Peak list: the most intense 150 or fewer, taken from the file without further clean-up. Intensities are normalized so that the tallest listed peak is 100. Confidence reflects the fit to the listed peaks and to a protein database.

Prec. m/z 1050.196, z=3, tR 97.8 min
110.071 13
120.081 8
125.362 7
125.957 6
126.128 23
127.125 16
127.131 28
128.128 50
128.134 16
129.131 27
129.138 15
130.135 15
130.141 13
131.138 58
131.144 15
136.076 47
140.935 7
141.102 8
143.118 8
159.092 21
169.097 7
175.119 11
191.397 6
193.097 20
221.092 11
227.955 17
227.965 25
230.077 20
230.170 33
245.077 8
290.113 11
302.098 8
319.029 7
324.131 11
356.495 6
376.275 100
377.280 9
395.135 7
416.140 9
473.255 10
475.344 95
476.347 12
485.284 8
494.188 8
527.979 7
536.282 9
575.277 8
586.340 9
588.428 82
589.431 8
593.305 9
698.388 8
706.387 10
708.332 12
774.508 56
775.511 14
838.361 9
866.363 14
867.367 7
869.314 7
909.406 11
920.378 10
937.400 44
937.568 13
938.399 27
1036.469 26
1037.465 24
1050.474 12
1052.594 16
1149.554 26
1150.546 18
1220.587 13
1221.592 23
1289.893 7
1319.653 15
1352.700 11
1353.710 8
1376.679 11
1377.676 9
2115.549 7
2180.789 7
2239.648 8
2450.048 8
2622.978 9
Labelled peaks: 376.275 = y(1) +K[TMT6plex], 475.344 = y(2) +V, 588.428 = y(3) +L, 774.508 = y(4) +W, 937.568 = y(5) +Y, 1052.594 = y(6) +D, 1352.700 = y(9) +NGE, 230.077 = b(2) +ND, 866.363 = b(8), 937.400 = b(9) +A, 1036.469 = b(10) +V, 1149.554 = b(11) +L, 575.277 = b(11)++, 1220.587 = b(12) +A, 1319.653 = b(13) +V, 1376.679 = b(14) +G, 920.378 = b(9)-NH3, 909.406 = a(9), 193.097 = internal-GY-CO, 221.092 = internal-GY, 245.077 = internal-ED, 302.098 = internal-GED, 324.131 = internal-DHA, 416.140 = internal-NGED, 110.071 = imm H, 136.076 = imm Y, 159.092 = imm W, 230.170 = whole tag, 126.128 = tag reporter, 127.125 = tag reporter, 127.131 = tag reporter, 128.128 = tag reporter, 128.134 = tag reporter, 129.131 = tag reporter, 129.138 = tag reporter, 130.135 = tag reporter, 130.141 = tag reporter, 131.138 = tag reporter, 131.144 = tag reporter, 377.280 = y(1) isotope, 476.347 = y(2) isotope, 589.431 = y(3) isotope, 775.511 = y(4) isotope, 867.367 = b(8) isotope, 938.399 = b(9) isotope, 1037.465 = b(10) isotope, 1353.710 = y(9) isotope, 1377.676 = b(14) isotope
Hits:
1. NDVDGLDHAVLAVGYGSINGEDYWLVK[TMT6plex], 99%
Mods: a TMT 6/10/11-plex tag on K27 | Chemical formula: C139[13C]4H215N34[15N]O45 | Monoisotopic mass: 3147.5716 Da | Bonds covered: 15 of 26 | Source protein: 26-29kD-proteinase (CtsK1, Q9V3U6) | Position in protein: 490-516 | Precursor neutral mass: 3147.566 Da | Order taken from the database: N1-D2, V3-H8, Y15-I18, N19-E21

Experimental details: The biological material was derived from Drosophila melanogaster. Conditions of this sample: material: embryos; time: 18-24 h after egg laying; extract: anti-HA immunoprecipitation; mixed conditions: BRWD3-HA IP and Oregon-R control IP, 3 replicates each. Digest: trypsin. Spectra were recorded on Orbitrap Fusion using HCD fragmentation.